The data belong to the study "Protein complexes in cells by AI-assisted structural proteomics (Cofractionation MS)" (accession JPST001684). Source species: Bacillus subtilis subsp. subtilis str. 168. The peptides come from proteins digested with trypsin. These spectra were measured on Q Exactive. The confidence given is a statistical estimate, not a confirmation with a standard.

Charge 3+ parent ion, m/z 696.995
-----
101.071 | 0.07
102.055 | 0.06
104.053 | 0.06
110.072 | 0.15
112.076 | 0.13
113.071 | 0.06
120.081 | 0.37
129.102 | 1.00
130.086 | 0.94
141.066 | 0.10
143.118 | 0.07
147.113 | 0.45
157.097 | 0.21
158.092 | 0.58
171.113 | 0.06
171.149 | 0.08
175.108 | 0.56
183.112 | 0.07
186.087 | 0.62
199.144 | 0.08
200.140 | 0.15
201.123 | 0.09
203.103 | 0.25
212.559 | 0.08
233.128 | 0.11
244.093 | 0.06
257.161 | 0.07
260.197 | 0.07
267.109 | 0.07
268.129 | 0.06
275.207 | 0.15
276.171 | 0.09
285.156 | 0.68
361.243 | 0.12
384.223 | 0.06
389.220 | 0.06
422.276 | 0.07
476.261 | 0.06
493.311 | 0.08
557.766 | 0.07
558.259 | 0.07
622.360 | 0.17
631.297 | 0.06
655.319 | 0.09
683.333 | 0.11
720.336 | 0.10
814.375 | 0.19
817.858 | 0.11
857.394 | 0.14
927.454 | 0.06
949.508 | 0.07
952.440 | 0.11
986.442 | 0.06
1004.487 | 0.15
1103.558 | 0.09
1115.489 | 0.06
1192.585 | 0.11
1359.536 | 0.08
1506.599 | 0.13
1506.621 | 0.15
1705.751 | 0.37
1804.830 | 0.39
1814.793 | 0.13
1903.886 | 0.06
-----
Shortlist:
* NAVVAKFEDEEHDEDTIK (prob. 99%)
Modified residues: none
Elemental formula: C89H137N23O35
Theoretical neutral mass: 2087.9647 Da
Intensity explained: 66%
From protein: Polyribonucleotide nucleotidyltransferase (pnp, P50849)
Species: Bacillus subtilis
Neutral mass: 2087.963 Da
Peak labels:
102.055,imm E
110.072,imm H
120.081,imm F
129.102,y1-H2O
130.086,y1-NH3
143.118,internal-AV-CO
147.113,y1
158.092,a2
171.113,internal-AV
171.149,internal-VV-CO
186.087,b2
199.144,internal-VV
200.140,internal-AK
257.161,a3
260.197,y2
267.109,internal-EH
268.129,b3-NH3
276.171,internal-KF
285.156,b3
361.243,y3
384.223,b4
720.336,y6
817.858,y13^2
857.394,y7
952.440,y16^2
986.442,y8
1115.489,y9
1359.536,y11
1506.621,y12
1705.751,y14
1804.830,y15
1903.886,y16